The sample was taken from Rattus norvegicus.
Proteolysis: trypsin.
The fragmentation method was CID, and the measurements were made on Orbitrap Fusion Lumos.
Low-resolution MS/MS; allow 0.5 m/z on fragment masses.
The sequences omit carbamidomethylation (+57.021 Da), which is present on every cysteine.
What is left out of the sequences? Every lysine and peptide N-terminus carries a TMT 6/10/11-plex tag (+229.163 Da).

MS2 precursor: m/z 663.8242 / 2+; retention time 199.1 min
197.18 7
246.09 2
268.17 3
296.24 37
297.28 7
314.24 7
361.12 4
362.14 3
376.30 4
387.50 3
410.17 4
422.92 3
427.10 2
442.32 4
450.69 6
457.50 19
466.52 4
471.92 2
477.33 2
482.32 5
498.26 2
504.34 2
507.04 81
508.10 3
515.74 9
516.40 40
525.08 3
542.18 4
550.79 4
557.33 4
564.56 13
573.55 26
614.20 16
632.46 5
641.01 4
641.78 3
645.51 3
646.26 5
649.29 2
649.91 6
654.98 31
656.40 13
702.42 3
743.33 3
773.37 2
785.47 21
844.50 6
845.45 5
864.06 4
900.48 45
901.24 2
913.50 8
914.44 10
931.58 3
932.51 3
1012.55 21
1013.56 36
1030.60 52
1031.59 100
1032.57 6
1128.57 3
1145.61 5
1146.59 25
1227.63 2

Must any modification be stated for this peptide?
No modifications to list.

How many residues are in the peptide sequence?
The peptide is 9 residues long.

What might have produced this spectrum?
LVDVEDMNY
Assignment confidence: 0.99
Other possibilities: none

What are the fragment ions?
1031.59	b7
900.48	b6
296.24	y2
1013.56	b7-H2O
654.98	parent-H2O++
785.47	b5
656.40	b4
1032.57	b7 isotope
1145.61	b8
557.33	b3
410.17	y3-NH3
442.32	b2
542.18	y4
525.08	y4-NH3
1128.57	b8-NH3
427.10	y3

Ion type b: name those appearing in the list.
b2, b3, b4, b5, b6, b7 and b8.

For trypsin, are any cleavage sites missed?
The peptide contains none.

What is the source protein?
Long-chain-fatty-acid--CoA ligase 1 (Acsl1, P18163), residues 492 to 500.

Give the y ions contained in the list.
y2, y3 and y4.